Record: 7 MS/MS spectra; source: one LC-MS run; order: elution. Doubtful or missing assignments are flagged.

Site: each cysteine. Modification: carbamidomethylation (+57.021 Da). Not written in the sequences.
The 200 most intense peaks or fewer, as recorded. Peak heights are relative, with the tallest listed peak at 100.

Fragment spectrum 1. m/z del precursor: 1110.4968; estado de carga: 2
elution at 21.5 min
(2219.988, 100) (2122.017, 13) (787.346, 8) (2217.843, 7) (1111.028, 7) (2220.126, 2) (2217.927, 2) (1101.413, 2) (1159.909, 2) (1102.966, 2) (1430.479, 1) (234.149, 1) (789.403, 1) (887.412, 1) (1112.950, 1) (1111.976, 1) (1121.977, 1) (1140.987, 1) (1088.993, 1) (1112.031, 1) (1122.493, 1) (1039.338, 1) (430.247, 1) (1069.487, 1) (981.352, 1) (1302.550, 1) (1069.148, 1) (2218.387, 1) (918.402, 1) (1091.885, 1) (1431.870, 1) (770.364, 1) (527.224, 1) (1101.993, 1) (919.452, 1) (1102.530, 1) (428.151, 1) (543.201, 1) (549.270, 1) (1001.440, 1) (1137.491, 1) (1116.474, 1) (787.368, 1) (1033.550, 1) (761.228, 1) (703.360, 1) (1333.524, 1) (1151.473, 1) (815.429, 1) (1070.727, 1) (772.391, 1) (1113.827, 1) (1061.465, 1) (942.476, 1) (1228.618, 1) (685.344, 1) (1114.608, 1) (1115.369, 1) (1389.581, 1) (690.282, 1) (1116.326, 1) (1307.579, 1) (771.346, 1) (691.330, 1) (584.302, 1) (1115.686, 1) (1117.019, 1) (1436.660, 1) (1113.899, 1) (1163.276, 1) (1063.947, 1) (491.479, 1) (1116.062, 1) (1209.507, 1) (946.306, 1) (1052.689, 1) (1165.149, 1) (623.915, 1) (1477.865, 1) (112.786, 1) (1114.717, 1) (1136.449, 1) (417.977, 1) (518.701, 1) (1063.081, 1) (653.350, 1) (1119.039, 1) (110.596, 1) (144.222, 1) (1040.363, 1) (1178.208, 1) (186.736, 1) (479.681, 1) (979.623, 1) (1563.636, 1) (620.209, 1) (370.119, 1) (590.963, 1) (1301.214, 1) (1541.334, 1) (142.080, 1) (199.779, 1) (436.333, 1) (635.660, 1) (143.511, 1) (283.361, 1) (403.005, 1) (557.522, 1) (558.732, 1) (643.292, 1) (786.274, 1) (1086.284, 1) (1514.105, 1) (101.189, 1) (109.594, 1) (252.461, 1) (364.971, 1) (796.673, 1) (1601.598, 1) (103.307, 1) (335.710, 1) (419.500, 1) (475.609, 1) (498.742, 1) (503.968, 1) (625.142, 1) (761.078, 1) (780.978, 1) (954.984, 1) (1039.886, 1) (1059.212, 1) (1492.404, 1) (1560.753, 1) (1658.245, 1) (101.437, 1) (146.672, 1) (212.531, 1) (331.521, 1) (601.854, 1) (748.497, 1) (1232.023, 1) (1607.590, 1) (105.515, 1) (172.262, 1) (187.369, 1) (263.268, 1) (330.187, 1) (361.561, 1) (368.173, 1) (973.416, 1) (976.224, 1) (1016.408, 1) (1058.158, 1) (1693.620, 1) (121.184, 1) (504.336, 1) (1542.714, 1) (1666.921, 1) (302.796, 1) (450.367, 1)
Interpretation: VSVTTNTTDSVSDEEKVS[Phospho]GGK (confidence 15%); alternatively VSVTTNTTDSVS[Phospho]DEEKVSGGK (confidence 10%); alternatively VSVTTNTTDS[Phospho]VSDEEKVSGGK (confidence 10%); alternatively VS[Phospho]VTTNTTDSVSDEEKVSGGK (confidence 5%)
Measured neutral mass: 2218.979 Da
Matched peaks (first sequence): [(428.151, "y4"), (527.224, "y5"), (703.360, "b7"), (919.452, "b9"), (1307.579, "b13"), (1436.660, "b14"), (815.429, "y8-H3PO4"), (584.302, "b6-H2O"), (685.344, "b7-H2O"), (787.368, "b8-NH3"), (1101.993, "p-NH3++"), (2219.988, "p")]

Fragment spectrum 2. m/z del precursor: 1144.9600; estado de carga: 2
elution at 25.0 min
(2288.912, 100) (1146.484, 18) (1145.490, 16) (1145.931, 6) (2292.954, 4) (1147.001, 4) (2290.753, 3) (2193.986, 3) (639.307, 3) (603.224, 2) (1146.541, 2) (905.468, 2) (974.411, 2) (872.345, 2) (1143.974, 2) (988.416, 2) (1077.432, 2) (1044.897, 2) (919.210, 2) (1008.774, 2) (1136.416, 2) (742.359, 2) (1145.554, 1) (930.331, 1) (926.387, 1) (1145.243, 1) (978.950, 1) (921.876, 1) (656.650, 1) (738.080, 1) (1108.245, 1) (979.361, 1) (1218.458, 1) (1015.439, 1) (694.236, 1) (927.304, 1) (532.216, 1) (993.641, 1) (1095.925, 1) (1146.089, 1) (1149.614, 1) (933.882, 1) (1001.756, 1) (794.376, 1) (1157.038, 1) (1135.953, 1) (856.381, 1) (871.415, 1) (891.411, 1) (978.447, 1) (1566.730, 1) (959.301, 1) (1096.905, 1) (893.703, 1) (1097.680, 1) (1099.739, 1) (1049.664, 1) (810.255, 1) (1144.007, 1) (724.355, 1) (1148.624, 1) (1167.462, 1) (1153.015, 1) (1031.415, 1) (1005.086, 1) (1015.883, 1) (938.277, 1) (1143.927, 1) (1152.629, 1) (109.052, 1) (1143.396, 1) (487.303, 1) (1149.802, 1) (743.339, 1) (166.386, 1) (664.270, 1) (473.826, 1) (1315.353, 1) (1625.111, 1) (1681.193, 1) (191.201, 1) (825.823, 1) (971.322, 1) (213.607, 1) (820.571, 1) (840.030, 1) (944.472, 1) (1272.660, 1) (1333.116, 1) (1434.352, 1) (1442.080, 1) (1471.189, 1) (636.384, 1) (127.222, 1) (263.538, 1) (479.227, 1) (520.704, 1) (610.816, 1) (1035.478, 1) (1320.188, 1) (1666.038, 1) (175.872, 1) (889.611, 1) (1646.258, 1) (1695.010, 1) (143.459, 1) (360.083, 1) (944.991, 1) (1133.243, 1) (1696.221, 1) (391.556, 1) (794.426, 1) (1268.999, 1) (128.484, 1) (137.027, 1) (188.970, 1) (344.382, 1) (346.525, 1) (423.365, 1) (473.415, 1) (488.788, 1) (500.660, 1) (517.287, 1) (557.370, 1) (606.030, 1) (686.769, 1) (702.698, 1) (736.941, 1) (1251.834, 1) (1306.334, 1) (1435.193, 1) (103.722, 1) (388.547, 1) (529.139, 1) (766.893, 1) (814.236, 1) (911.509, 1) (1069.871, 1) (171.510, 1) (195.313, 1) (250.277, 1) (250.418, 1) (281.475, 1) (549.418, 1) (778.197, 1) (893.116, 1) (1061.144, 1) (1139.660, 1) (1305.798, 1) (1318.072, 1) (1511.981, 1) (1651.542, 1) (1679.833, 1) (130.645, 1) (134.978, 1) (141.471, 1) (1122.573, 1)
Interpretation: HYS[Phospho]PEDEPSPEAQPIAAY[Phospho]K (confidence 30%); alternatively HYSPEDEPS[Phospho]PEAQPIAAY[Phospho]K (confidence 25%); alternatively HY[Phospho]SPEDEPSPEAQPIAAY[Phospho]K (confidence 5%)
Measured neutral mass: 2287.905 Da
Matched peaks (first sequence): [(532.216, "y4"), (742.359, "y6"), (694.236, "b5"), (938.277, "b7"), (1135.953, "p-H2O++"), (2288.912, "p")]

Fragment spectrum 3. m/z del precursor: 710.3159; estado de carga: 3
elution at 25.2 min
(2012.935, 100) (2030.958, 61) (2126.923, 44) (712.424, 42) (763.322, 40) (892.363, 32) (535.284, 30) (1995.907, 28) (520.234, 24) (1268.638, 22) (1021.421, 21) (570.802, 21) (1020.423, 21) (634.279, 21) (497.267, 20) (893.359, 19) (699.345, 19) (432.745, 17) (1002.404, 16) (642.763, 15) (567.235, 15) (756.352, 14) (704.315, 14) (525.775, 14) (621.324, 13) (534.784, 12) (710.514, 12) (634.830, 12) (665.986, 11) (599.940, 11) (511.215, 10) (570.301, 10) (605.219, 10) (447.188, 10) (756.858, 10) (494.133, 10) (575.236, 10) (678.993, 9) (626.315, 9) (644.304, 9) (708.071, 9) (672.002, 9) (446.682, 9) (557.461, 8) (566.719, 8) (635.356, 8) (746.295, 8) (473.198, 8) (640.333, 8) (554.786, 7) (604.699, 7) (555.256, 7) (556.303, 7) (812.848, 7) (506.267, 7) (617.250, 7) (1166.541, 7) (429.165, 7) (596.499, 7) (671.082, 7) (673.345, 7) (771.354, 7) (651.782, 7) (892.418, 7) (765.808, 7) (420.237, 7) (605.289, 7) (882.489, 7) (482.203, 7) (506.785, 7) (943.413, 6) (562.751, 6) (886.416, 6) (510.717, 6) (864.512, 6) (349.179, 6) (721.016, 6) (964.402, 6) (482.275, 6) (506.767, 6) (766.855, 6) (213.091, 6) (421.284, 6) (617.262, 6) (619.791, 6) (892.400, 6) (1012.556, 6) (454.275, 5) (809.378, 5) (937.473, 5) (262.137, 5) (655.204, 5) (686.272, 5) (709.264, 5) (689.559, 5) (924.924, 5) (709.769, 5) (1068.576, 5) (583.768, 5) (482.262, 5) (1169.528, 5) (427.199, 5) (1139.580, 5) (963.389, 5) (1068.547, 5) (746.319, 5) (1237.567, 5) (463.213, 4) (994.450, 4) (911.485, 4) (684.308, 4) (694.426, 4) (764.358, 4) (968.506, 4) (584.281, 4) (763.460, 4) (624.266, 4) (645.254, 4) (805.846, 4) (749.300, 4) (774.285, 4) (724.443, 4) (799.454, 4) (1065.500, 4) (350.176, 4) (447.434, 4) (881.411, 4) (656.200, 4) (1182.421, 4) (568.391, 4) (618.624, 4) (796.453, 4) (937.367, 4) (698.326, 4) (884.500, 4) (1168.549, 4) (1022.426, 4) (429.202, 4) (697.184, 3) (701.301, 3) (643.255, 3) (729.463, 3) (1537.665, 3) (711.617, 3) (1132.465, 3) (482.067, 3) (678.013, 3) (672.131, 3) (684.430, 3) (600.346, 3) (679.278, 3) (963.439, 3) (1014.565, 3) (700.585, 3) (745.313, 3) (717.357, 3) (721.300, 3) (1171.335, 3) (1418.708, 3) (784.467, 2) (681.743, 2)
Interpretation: KLEEVLS[Phospho]TEGAEENGNSDK (confidence 80%); alternatively KLEEVLST[Phospho]EGAEENGNSDK (confidence 20%)
Measured neutral mass: 2127.926 Da
Matched peaks (first sequence): [(262.137, "y2"), (349.179, "y3"), (463.213, "y4"), (520.234, "y5"), (634.279, "y6"), (763.322, "y7"), (892.363, "y8"), (446.682, "y8++"), (963.389, "y9"), (482.203, "y9++"), (1020.423, "y10"), (510.717, "y10++"), (575.236, "y11++"), (765.808, "y14++"), (712.424, "b6"), (555.256, "b9++"), (1166.541, "b10"), (583.768, "b10++"), (1237.567, "b11"), (617.250, "y6-NH3"), (745.313, "y7-H2O"), (746.295, "y7-NH3"), (473.198, "y9-H2O++"), (1002.404, "y10-H2O"), (566.719, "y11-NH3++"), (482.262, "b4-H2O"), (694.426, "b6-H2O"), (882.489, "b8-H3PO4"), (963.439, "b8-NH3"), (506.267, "b9-H3PO4++"), (1068.547, "b10-H3PO4"), (534.784, "b10-H3PO4++"), (1139.580, "b11-H3PO4"), (570.301, "b11-H3PO4++"), (1268.638, "b12-H3PO4"), (634.830, "b12-H3PO4++"), (699.345, "b13-H3PO4++"), (756.352, "b14-H3PO4++"), (684.430, "a6"), (704.315, "p-H2O+++"), (506.767, "b9-H3PO4++ M+1"), (756.858, "b14-H3PO4++ M+1"), (893.359, "y8 M+1"), (1021.421, "y10 M+1"), (1022.426, "y10 M+2")]

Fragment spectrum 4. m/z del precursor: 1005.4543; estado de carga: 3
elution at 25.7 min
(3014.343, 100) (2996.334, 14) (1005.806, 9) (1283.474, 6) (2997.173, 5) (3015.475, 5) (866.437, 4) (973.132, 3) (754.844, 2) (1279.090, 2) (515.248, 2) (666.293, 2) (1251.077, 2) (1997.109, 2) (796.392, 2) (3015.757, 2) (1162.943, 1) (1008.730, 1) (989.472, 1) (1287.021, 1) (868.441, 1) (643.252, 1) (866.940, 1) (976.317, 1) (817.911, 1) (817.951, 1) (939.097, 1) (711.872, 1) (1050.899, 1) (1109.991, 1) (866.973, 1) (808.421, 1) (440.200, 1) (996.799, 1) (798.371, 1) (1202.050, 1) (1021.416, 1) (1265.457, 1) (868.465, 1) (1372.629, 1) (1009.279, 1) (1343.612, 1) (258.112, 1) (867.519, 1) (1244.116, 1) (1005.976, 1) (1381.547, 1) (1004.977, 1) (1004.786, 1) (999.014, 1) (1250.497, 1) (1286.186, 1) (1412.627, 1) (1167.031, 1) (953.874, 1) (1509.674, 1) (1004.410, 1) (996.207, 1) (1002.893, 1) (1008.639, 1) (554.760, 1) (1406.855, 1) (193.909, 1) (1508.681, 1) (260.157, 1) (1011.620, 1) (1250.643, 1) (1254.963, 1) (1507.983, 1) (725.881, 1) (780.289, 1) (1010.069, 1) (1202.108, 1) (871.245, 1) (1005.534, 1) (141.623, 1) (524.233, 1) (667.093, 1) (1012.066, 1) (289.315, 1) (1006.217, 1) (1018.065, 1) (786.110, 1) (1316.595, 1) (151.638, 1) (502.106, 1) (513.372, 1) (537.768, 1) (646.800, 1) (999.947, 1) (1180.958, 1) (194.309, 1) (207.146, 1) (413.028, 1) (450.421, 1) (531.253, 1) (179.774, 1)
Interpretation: EAAGEGPALY[Phospho]EDPPDQKTS[Phospho]PSGKPATLK (confidence 35%); alternatively EAAGEGPALY[Phospho]EDPPDQKTSPS[Phospho]GKPATLK (confidence 10%); alternatively EAAGEGPALY[Phospho]EDPPDQKTSPSGKPAT[Phospho]LK (confidence 10%); alternatively EAAGEGPALY[Phospho]EDPPDQKT[Phospho]SPSGKPATLK (confidence 5%)
Measured neutral mass: 3013.341 Da
Matched peaks (first sequence): [(711.872, "y13++"), (817.911, "y15++"), (866.437, "y16++"), (1109.991, "y19++"), (1202.050, "y21++"), (1279.090, "y23++"), (1343.612, "y24++"), (796.392, "b9"), (1283.474, "b12"), (1021.416, "b10-H2O"), (1265.457, "b12-H2O"), (3014.343, "p"), (866.940, "y16++ M+1")]

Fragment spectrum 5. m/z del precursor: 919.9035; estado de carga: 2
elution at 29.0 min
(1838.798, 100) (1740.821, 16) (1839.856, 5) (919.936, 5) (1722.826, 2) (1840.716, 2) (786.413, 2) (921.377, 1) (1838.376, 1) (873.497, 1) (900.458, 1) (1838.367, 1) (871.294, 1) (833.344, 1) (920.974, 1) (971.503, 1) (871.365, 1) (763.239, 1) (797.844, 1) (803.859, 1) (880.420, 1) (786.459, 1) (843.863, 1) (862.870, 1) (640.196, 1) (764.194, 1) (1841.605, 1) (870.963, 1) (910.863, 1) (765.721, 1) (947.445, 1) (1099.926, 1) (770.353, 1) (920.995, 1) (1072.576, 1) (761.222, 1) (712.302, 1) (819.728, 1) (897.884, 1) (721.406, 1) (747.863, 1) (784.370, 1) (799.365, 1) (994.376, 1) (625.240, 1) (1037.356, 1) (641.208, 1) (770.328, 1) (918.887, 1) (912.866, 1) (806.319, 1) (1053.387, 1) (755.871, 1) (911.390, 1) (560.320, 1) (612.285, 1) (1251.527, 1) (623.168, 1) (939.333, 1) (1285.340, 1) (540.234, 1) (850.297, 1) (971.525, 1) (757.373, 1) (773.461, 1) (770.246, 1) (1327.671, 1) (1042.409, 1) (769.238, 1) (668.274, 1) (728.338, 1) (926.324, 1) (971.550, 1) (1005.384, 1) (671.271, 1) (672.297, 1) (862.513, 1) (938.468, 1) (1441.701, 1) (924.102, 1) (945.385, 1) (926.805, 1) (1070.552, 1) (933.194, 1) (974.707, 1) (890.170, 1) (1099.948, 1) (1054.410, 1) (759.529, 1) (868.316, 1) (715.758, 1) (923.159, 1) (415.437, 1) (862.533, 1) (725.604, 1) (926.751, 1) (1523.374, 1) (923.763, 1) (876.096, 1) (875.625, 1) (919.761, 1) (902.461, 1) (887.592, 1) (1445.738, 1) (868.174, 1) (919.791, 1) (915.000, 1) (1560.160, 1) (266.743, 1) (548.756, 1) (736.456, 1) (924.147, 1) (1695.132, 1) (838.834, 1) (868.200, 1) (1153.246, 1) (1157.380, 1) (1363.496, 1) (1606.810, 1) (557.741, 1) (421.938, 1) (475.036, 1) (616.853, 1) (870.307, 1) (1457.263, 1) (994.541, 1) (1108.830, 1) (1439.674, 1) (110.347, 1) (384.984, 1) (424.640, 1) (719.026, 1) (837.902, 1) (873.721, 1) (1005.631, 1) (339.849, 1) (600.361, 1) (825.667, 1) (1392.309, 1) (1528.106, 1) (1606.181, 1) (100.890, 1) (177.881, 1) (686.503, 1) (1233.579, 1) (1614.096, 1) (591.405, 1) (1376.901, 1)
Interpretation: TES[Phospho]NQEVANPEHYIK (confidence 35%); alternatively T[Phospho]ESNQEVANPEHYIK (confidence 25%)
Measured neutral mass: 1837.792 Da
Matched peaks (first sequence): [(560.320, "y4"), (786.413, "y6"), (900.458, "y7"), (971.503, "y8"), (1070.552, "y9"), (1327.671, "y11"), (1441.701, "y12"), (640.196, "b5"), (769.238, "b6"), (868.316, "b7"), (939.333, "b8"), (1053.387, "b9"), (755.871, "y13-H3PO4++"), (623.168, "b5-NH3"), (671.271, "b6-H3PO4"), (770.328, "b7-H3PO4"), (850.297, "b7-H2O"), (911.390, "p-NH3++"), (1838.798, "p")]

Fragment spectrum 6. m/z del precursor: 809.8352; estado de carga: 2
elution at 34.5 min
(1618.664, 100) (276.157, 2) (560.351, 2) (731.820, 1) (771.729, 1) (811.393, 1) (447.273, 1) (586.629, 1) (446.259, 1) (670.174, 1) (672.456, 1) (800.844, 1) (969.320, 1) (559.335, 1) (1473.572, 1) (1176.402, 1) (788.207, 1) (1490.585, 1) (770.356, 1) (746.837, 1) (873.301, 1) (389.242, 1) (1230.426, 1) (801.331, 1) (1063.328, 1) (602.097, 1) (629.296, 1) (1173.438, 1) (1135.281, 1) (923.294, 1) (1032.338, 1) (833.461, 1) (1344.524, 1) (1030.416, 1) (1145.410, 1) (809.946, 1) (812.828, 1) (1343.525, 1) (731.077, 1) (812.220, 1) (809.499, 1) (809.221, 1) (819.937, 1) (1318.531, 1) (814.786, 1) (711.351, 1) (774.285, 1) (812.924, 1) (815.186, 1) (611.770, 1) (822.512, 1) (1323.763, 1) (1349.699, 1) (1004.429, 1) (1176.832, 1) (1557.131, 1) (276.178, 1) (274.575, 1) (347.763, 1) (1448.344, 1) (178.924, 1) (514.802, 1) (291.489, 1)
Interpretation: GKDY[Phospho]Y[Phospho]CILGIEK (confidence 90%)
Monoisotopic mass: 1617.6551 Da
Measured neutral mass: 1617.656 Da
Matched peaks: [(276.157, "y2"), (389.242, "y3"), (446.259, "y4"), (559.335, "y5"), (1318.531, "y9"), (1230.426, "b9"), (1343.525, "b10"), (800.844, "p-H2O++"), (801.331, "p-NH3++"), (1618.664, "p"), (1344.524, "b10 M+1")]

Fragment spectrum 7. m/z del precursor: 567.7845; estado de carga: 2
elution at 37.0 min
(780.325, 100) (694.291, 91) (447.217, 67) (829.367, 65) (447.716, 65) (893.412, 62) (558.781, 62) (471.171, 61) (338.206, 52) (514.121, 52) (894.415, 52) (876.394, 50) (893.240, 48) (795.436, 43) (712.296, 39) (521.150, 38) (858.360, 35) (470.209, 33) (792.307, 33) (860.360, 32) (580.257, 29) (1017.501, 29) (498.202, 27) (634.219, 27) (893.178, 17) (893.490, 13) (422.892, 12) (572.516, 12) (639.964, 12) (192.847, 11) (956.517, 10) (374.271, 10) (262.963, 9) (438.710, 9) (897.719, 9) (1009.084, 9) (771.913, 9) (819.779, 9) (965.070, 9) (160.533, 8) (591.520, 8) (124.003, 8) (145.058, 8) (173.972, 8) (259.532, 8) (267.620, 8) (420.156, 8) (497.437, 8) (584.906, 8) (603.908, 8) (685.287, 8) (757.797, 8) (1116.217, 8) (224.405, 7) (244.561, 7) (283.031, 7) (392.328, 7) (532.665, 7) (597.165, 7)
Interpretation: QILY[Phospho]NYLK (confidence 90%)
Monoisotopic mass: 1133.5522 Da
Measured neutral mass: 1133.554 Da
Matched peaks: [(780.325, "y5"), (893.412, "y6"), (447.217, "y6++"), (712.296, "b5"), (876.394, "y6-NH3"), (338.206, "b3-NH3"), (580.257, "b4-H2O"), (694.291, "b5-H2O"), (858.360, "b6-NH3"), (558.781, "p-H2O++"), (447.716, "y6++ M+1"), (894.415, "y6 M+1")]

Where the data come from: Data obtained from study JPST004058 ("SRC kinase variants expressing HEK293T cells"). Source organism: Homo sapiens. Protease: trypsin.